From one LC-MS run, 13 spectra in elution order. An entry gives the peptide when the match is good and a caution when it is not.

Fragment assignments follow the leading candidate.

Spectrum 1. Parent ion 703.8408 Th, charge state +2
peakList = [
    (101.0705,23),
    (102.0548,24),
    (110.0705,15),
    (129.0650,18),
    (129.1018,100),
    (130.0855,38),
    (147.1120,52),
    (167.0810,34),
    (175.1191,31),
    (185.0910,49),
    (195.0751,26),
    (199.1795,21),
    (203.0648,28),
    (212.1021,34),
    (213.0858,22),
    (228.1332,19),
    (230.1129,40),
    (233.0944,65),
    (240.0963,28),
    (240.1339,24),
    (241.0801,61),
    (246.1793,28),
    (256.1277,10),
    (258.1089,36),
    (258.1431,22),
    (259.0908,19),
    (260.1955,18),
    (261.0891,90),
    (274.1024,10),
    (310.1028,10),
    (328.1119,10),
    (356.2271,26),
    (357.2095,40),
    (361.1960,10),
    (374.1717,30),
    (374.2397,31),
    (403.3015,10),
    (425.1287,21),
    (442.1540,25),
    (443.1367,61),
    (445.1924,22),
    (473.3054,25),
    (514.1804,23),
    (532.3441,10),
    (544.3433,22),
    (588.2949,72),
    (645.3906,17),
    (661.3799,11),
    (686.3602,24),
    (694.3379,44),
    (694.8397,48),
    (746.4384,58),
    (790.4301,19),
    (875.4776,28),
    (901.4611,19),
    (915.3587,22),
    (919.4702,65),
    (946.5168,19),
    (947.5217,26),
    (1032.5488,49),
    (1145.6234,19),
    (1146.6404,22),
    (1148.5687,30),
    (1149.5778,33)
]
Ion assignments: y1 +K (147.1120), y2 +V (246.1793), y3 +Q (374.2397), y4 +V (473.3054), y5 +A (544.3433), y6 +T (645.3906), y7 +T (746.4384), y8 +E (875.4776), y9 +A (946.5168), y11 +SD (1148.5687), b2 +QE (258.1089), y1-H2O (129.1018), y1-NH3 (130.0855), y3-H2O (356.2271), y3-NH3 (357.2095), b2-H2O (240.0963), b2-NH3 (241.0801), b3-NH3 (328.1119), b4-H2O (442.1540), b4-NH3 (443.1367), b5-NH3 (514.1804), b9-H2O (915.3587), a1 (101.0705), a2 (230.1129), precursor-H2O²⁺ (694.3379), int SD (203.0648), int VQ (228.1332), int SDA (274.1024), Imm-E (102.0548), precursor-H2O²⁺+i (694.8397), y9+i (947.5217), y11+i (1149.5778)
First choice: QESDAETTAVQVK with an M+1 precursor 99%
Chemical formula: C57H96N16O25
Bond coverage: 10 of 12

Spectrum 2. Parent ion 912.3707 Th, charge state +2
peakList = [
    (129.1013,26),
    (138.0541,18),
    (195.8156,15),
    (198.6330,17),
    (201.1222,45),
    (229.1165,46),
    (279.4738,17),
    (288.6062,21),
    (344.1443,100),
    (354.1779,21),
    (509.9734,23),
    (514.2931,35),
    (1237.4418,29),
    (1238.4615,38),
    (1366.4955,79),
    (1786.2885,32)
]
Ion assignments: y11 (1366.4955), b2 +VE (229.1165), b3 +D (344.1443), y1-H2O (129.1013), a2 (201.1222)
First choice: VEDLEEDDEDEDKDK with an M+1 precursor 60%

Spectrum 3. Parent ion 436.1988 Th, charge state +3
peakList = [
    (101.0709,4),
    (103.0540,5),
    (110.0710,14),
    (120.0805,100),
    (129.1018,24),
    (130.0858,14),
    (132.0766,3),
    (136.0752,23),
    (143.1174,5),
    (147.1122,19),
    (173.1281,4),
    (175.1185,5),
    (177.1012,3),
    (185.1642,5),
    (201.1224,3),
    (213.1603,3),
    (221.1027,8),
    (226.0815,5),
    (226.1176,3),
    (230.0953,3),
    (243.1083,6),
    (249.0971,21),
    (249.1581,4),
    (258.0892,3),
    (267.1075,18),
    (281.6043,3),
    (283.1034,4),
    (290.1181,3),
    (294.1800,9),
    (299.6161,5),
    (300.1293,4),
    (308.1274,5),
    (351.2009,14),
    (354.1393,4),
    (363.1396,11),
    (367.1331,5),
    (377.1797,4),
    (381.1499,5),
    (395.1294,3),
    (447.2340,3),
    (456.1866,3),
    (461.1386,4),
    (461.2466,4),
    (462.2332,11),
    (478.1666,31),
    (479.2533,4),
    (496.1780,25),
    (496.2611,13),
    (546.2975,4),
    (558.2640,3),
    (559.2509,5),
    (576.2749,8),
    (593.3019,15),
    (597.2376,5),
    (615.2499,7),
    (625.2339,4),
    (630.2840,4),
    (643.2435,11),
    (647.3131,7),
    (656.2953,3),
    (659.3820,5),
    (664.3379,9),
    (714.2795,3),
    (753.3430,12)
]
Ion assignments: nothing assigned
First choice: unassigned

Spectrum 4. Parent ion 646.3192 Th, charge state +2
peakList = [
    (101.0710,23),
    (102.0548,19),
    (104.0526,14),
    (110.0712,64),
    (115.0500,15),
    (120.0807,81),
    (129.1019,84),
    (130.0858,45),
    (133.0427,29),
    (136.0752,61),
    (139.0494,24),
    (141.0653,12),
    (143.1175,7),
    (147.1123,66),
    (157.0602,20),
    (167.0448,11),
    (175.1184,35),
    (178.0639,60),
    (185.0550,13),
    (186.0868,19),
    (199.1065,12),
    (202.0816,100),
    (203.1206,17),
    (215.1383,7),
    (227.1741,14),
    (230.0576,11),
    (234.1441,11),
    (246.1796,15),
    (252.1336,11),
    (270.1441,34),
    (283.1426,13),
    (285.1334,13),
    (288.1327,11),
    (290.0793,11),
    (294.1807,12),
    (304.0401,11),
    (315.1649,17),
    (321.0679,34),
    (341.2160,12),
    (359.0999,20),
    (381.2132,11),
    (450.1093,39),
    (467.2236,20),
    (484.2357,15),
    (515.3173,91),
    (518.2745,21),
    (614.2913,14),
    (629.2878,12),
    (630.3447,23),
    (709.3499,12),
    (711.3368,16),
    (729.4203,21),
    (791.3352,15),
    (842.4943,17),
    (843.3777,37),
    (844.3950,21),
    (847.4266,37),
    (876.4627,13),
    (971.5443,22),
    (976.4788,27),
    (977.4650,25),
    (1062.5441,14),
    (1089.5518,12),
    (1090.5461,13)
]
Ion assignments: y1 +K (147.1123), y2 +S (234.1441), y3 +F (381.2132), y4 +H (518.2745), y7 +TDL (847.4266), y8 +E (976.4788), y9 +L (1089.5518), b2 +SN (202.0816), b3 +L (315.1649), y1-H2O (129.1019), y1-NH3 (130.0858), b2-NH3 (185.0550), int TDLH (467.2236), Imm-E (102.0548), Imm-H (110.0712), Imm-F (120.0807), y9+i (1090.5461)
First choice: SNLETDLHFSK with an M+1 precursor 99%
Chemical formula: C56H87N15O20
Bond coverage: 7 of 10

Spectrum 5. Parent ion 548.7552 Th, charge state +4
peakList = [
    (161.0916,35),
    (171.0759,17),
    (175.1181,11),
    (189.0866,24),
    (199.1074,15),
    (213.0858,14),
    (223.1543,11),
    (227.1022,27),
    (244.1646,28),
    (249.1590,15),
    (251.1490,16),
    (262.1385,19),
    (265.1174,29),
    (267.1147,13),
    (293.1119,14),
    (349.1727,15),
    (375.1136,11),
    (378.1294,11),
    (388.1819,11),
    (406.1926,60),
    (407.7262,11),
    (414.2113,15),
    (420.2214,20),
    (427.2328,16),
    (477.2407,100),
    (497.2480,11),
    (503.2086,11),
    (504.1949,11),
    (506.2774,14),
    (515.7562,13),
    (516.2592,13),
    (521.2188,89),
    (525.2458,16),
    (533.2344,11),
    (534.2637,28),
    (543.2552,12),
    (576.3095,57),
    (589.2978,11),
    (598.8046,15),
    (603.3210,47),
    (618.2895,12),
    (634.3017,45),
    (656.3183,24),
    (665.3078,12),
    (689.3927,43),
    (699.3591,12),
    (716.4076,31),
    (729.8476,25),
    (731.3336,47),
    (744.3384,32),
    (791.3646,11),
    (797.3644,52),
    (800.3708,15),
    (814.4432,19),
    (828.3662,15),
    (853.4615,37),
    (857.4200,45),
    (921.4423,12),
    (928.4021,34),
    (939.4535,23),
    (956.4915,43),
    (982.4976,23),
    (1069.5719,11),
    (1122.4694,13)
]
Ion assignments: y2 +DK (262.1385), y3 +S (349.1727), y4 +G (406.1926), y5 +N[Deamidated] (521.2188), y6 +L (634.3017), y7 +Y (797.3644), y8 +M (928.4021), y9²⁺ +H (533.2344), y11²⁺ +IG (618.2895), b2 +ST (189.0866), b6 (731.3336), y4-H2O (388.1819), y5-H2O (503.2086), y5-NH3 (504.1949), b2-H2O (171.0759), a2 (161.0916), int N[Deamidated]GSD (375.1136), int YIH (414.2113), int IHPE (477.2407), int PEIGH (534.2637), int EYIH (543.2552), int PEIGHM (665.3078)
First choice: STEYIHPEIGHMYLN[Deamidated]GSDK 99%
Chemical formula: C96H142N24O33S
Bond coverage: 11 of 18

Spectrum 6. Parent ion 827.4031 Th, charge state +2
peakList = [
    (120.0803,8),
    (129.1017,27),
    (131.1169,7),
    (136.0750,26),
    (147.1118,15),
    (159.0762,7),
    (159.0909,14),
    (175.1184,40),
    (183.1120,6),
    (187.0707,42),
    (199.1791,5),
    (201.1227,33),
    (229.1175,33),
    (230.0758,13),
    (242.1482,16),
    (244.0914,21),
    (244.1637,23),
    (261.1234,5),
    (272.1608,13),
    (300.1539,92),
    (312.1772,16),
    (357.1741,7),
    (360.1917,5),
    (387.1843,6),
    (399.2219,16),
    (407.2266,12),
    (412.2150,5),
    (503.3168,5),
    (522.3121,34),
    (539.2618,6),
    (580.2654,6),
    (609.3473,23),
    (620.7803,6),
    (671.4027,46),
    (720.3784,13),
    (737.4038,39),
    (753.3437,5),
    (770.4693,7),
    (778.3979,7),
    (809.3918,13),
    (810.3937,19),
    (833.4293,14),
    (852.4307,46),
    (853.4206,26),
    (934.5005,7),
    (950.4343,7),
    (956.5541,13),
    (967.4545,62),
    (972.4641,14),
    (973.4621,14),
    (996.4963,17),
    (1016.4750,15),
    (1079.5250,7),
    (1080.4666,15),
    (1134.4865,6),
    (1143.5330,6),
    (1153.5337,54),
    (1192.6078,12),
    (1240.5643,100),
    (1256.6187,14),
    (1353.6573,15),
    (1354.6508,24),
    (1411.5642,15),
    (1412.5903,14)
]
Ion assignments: y1 +R (175.1184), y2 +H (312.1772), y4 +PI (522.3121), y5 +S (609.3473), y6 +Q (737.4038), y7 +D (852.4307), y8 +D (967.4545), y9 +W (1153.5337), y10 +S (1240.5643), y10²⁺ (620.7803), y11 +L (1353.6573), b2 +GE (187.0707), b3 +I (300.1539), y6-NH3 (720.3784), y8-NH3 (950.4343), a2 (159.0762), a3 (272.1608), int LS-H2O (183.1120), int LS (201.1227), int DQ (244.0914), Imm-W (159.0909), y11+i (1354.6508)
First choice: GEILSWDDQSPIHR with an M+1 precursor 99%
Chemical formula: C72H109N21O24
Bond coverage: 11 of 13

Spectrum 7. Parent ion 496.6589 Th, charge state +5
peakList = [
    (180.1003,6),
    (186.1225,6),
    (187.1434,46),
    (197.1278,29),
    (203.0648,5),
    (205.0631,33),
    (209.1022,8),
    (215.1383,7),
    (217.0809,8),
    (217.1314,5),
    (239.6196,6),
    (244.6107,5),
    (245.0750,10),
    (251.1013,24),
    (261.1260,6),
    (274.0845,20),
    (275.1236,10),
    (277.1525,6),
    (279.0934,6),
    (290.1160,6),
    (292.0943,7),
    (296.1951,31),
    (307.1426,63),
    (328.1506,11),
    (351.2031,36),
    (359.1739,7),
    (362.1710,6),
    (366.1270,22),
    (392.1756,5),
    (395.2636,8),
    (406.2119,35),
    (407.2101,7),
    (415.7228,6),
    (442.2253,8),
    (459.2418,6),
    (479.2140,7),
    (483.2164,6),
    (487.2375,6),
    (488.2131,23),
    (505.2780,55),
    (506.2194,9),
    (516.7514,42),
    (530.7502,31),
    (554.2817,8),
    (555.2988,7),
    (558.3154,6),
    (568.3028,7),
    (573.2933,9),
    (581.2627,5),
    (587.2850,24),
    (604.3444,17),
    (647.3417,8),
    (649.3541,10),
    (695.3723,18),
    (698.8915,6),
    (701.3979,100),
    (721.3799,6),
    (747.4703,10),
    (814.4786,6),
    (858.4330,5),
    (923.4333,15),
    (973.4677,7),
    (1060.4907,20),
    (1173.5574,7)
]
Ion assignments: y2 +C[Carbamidomethyl]K (307.1426), y3 +V (406.2119), y4 +V (505.2780), y5 +V (604.3444), y6 +P (701.3979), y6²⁺ (351.2031), y7 +I (814.4786), b2 +TI (215.1383), b3 +M[Oxidation] (362.1710), b5 +GS (506.2194), y2-NH3 (290.1160), b2-H2O (197.1278), b5-CH4SO (442.2253), b5-H2O (488.2131), b6-H2O (587.2850), a2 (187.1434), int SD (203.0648), int M[Oxidation]G (205.0631), int HA (209.1022), int IM[Oxidation] (261.1260), int M[Oxidation]GS-H2O (274.0845), int HH (275.1236), int YL (277.1525), int M[Oxidation]GS (292.0943), int PVV (296.1951), int VVC[Carbamidomethyl] (359.1739), int SDY (366.1270), int PVVV (395.2636), int HAHI (459.2418), int SDYL (479.2140), int HHAH (483.2164)
First choice: TIM[Oxidation]GSVSDYLVHHAHIPVVVC[Carbamidomethyl]K with an M+1 precursor 90%
Chemical formula: C110H176N30O31S2
Bond coverage: 9 of 21

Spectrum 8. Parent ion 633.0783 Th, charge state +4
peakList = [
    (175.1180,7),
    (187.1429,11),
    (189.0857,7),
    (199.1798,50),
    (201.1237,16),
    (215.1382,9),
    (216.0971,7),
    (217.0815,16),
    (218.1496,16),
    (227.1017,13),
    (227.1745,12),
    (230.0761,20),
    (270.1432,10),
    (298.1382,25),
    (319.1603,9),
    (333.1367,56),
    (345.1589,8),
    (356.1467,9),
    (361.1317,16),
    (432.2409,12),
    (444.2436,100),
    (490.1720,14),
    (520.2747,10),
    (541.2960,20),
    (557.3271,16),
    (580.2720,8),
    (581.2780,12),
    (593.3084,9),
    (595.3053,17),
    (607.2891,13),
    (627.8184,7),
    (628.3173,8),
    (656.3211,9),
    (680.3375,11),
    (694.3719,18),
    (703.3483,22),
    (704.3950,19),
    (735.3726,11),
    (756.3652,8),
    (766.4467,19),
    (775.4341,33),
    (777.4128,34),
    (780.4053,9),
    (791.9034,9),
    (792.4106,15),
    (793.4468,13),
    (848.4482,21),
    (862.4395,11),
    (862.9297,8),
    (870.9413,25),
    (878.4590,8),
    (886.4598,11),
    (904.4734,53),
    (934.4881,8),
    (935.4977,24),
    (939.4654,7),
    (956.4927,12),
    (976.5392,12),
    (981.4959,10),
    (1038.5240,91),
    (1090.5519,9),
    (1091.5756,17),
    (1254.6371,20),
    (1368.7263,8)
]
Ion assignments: y6 (777.4128), y7 +A (848.4482), y8 +K (976.5392), y9 +D (1091.5756), y10 +Y (1254.6371), y10²⁺ (627.8184), y13²⁺ +NTL (791.9034), y15²⁺ +SA (870.9413), b2 +TD (217.0815), y15-NH3²⁺ (862.4395), y20-H2O²⁺ (1090.5519), b7-H2O (656.3211), a2 (189.0857), precursor-NH3⁴⁺ (628.3173), y13²⁺+i (792.4106)
First choice: TDLSSLGISANTLYDKAPEEFKK with an M+2 precursor 85%
Chemical formula: C112H179N27O39
Bond coverage: 8 of 22

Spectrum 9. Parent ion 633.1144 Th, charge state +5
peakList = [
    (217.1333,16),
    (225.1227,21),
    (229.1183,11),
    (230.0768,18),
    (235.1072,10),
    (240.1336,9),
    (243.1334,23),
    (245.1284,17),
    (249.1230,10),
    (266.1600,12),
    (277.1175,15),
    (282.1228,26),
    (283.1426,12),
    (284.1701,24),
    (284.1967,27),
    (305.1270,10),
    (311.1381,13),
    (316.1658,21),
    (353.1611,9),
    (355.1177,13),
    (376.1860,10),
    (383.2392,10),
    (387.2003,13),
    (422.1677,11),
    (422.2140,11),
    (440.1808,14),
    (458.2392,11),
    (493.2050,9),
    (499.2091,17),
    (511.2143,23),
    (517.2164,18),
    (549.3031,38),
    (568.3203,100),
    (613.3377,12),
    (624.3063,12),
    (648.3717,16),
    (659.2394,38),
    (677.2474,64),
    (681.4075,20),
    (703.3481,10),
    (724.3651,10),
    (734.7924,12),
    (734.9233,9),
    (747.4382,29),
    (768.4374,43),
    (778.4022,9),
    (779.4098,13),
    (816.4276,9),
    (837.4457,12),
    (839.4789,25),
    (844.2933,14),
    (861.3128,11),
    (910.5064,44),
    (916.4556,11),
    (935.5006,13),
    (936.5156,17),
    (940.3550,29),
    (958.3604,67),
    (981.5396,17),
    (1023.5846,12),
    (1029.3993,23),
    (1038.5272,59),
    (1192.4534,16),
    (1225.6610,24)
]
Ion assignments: y2 +HK (284.1701), y3 +V (383.2392), y5 +GQ (568.3203), y6 +I (681.4075), y7 +S (768.4374), y8 +A (839.4789), y9 +A (910.5064), y10 +A (981.5396), y12 +PF (1225.6610), y12²⁺ (613.3377), y17²⁺ (916.4556), b2 +EL (243.1334), y2-H2O (266.1600), b2-H2O (225.1227), b5-H2O (511.2143), int PFA (316.1658), int PFAA (387.2003), int GQVH (422.2140), int PFAAA (458.2392)
First choice: ELGNDWQDKLESFDEKPFAAASIGQVHK with an M+2 precursor 85%
Chemical formula: C141H211N37O46
Bond coverage: 11 of 27

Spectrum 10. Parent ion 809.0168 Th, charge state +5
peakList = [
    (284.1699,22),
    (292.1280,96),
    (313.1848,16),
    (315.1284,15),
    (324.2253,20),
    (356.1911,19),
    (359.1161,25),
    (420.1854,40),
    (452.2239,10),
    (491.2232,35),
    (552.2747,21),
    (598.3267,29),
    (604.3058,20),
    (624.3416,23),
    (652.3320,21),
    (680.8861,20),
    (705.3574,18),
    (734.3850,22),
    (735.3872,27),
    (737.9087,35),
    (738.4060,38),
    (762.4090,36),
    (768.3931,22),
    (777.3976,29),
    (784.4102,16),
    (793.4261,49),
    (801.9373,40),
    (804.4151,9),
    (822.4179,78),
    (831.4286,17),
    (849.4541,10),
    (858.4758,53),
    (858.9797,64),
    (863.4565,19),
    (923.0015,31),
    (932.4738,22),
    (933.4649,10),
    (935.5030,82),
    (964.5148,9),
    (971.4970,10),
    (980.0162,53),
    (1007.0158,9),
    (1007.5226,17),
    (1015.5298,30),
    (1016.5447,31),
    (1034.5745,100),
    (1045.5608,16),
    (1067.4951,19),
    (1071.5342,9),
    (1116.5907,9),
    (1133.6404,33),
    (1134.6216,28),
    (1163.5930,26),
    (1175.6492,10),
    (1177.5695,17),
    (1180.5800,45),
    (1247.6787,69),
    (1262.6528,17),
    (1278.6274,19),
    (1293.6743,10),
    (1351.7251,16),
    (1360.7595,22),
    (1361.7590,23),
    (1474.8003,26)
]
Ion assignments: y2 +HK (284.1699), y5 +TNV (598.3267), y6 +H (735.3872), y7 +S (822.4179), y8 +L (935.5030), y9 +V (1034.5745), y10 +V (1133.6404), y11 +N (1247.6787), y11²⁺ (624.3416), y12 +L (1360.7595), y12²⁺ (680.8861), y13 +N (1474.8003), y13²⁺ (737.9087), y14²⁺ +Q (801.9373), y15²⁺ +L (858.4758), y16²⁺ +E (923.0015), y17²⁺ +N (980.0162), y18²⁺ +A (1015.5298), b2 +YQ (292.1280), b3 +Q (420.1854), b4 +A (491.2232), b5 +I (604.3058), b6 +T (705.3574), b12 (1351.7251), b14²⁺ +DS (777.3976), y7-H2O (804.4151), y9-H2O (1016.5447), y14-NH3²⁺ (793.4261), y17-NH3²⁺ (971.4970), y18-NH3²⁺ (1007.0158), y19-NH3²⁺ (1071.5342), y23-H2O²⁺ (1278.6274), b14-H2O²⁺ (768.3931), b17-H2O²⁺ (932.4738), int QAI (313.1848), int EAN (315.1284), int LQN (356.1911), int NDE (359.1161), int HTNV (452.2239), y13²⁺+i (738.4060), y15²⁺+i (858.9797), y18-NH3²⁺+i (1007.5226), y12+i (1361.7590)
First choice: YQQAITPIHSLVDSVNDEANELQNLNVVLSHTNVHK with an M+1 precursor 95%
Chemical formula: C175H279N51O59
Bond coverage: 22 of 35

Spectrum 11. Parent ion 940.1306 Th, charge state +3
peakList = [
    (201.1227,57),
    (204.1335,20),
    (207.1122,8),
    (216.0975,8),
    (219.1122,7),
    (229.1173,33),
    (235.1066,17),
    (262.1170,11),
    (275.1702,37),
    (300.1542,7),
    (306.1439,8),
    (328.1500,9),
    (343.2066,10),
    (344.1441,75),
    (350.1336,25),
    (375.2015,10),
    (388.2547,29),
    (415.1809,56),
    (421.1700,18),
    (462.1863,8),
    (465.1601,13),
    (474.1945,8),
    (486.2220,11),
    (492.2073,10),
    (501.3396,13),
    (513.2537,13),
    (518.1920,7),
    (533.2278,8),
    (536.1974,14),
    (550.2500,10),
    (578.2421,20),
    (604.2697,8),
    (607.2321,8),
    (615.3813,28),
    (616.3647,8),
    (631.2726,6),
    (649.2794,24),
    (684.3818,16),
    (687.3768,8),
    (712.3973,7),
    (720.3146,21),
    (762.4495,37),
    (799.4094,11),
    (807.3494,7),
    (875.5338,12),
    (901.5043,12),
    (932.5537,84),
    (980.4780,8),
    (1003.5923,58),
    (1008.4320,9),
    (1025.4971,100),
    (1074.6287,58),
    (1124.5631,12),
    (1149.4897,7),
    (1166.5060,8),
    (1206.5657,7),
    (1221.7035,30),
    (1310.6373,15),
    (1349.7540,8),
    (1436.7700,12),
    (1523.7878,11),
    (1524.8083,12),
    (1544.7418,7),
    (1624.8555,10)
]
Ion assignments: y2 +GK (204.1335), y3 +A (275.1702), y4 +L (388.2547), y5 +L (501.3396), y6 +N (615.3813), y7 +F (762.4495), y8 +L (875.5338), y9 +G (932.5537), y10 +A (1003.5923), y11 +A (1074.6287), y12 +F (1221.7035), y13 +Q (1349.7540), y16 +TSS (1624.8555), b2 +DI (229.1173), b3 +D (344.1441), b4 +A (415.1809), b5 +Y (578.2421), b6 +A (649.2794), b7 +A (720.3146), b8 +S (807.3494), b10 +NS (1008.4320), b6-H2O (631.2726), a2 (201.1227), a5 (550.2500), int AY-CO (207.1122), int SQ (216.0975), int FA (219.1122), int AY (235.1066), int FN (262.1170), int IDA (300.1542), int AYA (306.1439), int DAY (350.1336), int LFN (375.2015), int DAYA (421.1700)
First choice: DIDAYAASNSGQTSSQFAAGLFNLLAGK with an M+1 precursor 98%
Chemical formula: C123H189N33O43
Bond coverage: 21 of 27

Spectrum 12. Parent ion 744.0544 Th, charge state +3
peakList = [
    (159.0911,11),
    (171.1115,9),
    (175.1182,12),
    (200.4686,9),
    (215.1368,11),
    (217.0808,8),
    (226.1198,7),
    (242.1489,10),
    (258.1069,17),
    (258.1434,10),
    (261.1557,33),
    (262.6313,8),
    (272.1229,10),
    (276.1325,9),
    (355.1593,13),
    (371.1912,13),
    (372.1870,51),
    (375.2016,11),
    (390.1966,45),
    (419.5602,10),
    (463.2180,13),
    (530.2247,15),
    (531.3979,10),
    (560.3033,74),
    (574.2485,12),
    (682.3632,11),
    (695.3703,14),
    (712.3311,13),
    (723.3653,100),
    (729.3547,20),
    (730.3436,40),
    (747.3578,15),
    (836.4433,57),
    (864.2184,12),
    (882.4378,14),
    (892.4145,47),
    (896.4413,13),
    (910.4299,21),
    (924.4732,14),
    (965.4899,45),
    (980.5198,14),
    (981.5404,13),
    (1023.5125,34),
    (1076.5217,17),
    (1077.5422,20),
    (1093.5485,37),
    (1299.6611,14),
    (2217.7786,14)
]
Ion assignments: y2 +NK (261.1557), y3 +E (390.1966), y5 +GI (560.3033), y6 +Y (723.3653), y7 +I (836.4433), y8 +E (965.4899), y9 +Q (1093.5485), b2 +QF (276.1325), b3 +V (375.2016), b7 (747.3578), b8 +Y (910.4299), b9 +L (1023.5125), y3-H2O (372.1870), y9-NH3 (1076.5217), b5-NH3 (530.2247), b7-H2O (729.3547), b7-NH3 (730.3436), b8-H2O (892.4145), a8 (882.4378), int GL (171.1115), int LQ (242.1489), int QE (258.1069), int GLS (258.1434), int VDG (272.1229), int LQE (371.1912), int EIYG (463.2180)
First choice: QFVDGLSYLLQEIYGIENK with an M+1 precursor 99%
Chemical formula: C103H157N23O32
Bond coverage: 12 of 18

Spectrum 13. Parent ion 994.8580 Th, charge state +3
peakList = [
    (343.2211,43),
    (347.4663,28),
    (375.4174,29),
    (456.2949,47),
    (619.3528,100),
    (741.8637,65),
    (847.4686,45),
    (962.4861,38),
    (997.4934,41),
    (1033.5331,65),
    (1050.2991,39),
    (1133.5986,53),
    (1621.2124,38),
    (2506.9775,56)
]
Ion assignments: y4 (456.2949), y5 +Y (619.3528), y7 +LD (847.4686), y8 +D (962.4861), y9 +A (1033.5331)
First choice: NPNSELNINSLLDGLAALVADLDYPAIR with an M+1 precursor 50%

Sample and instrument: The sample originates from Mytilus edulis. Sample conditions: material: digestive gland mitochondria; extract: phosphoprotein enrichment; treatment: hypoxia-reoxygenation (10 min anoxia, 15 min reoxygenation). Proteolytic enzyme: trypsin. Spectrometer: Q Exactive.